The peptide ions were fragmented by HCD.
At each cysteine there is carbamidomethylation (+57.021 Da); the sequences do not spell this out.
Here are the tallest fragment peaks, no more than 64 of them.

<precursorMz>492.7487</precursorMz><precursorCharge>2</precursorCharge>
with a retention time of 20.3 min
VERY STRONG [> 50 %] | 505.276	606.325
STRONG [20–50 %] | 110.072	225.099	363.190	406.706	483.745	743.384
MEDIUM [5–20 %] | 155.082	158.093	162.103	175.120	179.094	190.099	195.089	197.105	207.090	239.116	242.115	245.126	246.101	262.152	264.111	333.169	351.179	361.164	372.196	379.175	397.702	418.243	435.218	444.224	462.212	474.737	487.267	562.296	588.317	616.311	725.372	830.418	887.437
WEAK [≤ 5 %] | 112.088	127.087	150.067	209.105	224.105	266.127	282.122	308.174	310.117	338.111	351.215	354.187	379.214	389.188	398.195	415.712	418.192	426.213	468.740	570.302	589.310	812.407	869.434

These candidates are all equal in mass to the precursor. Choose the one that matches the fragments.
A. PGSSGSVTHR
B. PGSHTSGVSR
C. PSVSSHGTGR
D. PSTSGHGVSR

The answer is PGSHTSGVSR, option B. b and y ions matched: 9 for A, 14 for B, 3 for C and 5 for D.

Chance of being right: 0.99
Annotated peaks:
  110.072 imm H
  112.088 imm R-17
  127.087 a2
  155.082 b2
  158.093 y1-17
  175.120 y1
  197.105 int. SH-28
  207.090 int. SH-18
  224.105 b3-18
  225.099 int. SH
  239.116 int. HT
  242.115 b3
  245.126 y2-17
  262.152 y2
  264.111 int. GSH-18
  282.122 int. GSH
  351.179 a4
  361.164 b4-18
  363.190 y7-18^2
  372.196 y7^2
  379.175 b4
  406.706 y8-18^2
  415.712 y8^2
  418.243 y4
  435.218 y9-18^2
  444.224 y9^2
  462.212 b5-18
  483.745 p-18^2
  487.267 y5-18
  505.276 y5
  588.317 y6-18
  606.325 y6
  725.372 y7-18
  743.384 y7
  812.407 y8-18
  830.418 y8
  869.434 y9-18
  887.437 y9